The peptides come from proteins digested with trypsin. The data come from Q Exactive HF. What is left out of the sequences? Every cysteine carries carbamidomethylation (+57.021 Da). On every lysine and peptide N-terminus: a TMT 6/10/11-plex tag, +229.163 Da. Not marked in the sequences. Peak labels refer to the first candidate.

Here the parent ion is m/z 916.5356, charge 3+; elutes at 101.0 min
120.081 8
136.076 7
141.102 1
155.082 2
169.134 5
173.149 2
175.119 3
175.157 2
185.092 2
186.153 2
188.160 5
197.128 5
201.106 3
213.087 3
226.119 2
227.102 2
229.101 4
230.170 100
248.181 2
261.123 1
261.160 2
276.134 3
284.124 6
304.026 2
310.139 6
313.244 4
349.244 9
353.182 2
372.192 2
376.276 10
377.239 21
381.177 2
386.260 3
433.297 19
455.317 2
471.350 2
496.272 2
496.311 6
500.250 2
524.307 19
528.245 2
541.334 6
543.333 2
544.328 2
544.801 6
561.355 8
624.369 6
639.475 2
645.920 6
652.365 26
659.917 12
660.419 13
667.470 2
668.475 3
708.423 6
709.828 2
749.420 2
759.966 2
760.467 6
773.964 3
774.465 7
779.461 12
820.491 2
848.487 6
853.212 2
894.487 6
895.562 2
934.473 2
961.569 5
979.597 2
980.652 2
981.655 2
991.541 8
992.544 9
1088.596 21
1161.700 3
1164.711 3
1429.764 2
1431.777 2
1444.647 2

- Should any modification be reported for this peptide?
  No, none.

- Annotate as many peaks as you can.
  y(1) +K 376.28
y(2) +G 433.30
y(3) +Q 561.36
y(4) +F 708.42
y(5) +A 779.46
y(6) +D 894.49
y(7) +P 991.54
y(7)++ 496.27
y(8) +P 1088.60
y(8)++ 544.80
y(11) +PML 1429.76
b(1) +F 377.24
b(2) +F 524.31
b(3) +Q 652.37
b(4) +P 749.42
b(5) +V 848.49
b(6) +L 961.57
b(7)++ +K 659.92
b(9)++ +PM 773.96
y(3)-NH3 544.33
a(1) 349.24
a(2) 496.31
a(3) 624.37
a(5) 820.49
internal PV-CO 169.13
internal PD-CO 185.09
internal PV 197.13
internal PM-CO 201.11
internal PD 213.09
internal QP 226.12
internal PM 229.10
internal FQ 276.13
internal PDA 284.12
internal PPD 310.14
internal PPDA 381.18
internal KP 455.32
internal LK 471.35
internal PPDAF 528.25
internal PVLK 667.47
internal PVLKPM 895.56
F immonium 120.08
whole tag 230.17
b(7)++ M+1 660.42
y(7) M+1 992.54

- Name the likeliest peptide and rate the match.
  FFQPVLKPMLPPDAFQGK
Assignment confidence: 99%

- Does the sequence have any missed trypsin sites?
  None.

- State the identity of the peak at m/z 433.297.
  Ion: y(2). m/z: 433.297. Corresponds to the last 2 residues (GK), charge 1+.

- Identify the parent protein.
  2,4-dienoyl-CoA reductase [(3E)-enoyl-CoA-producing], mitochondrial (Decr1, Q9CQ62), residues 43 to 60.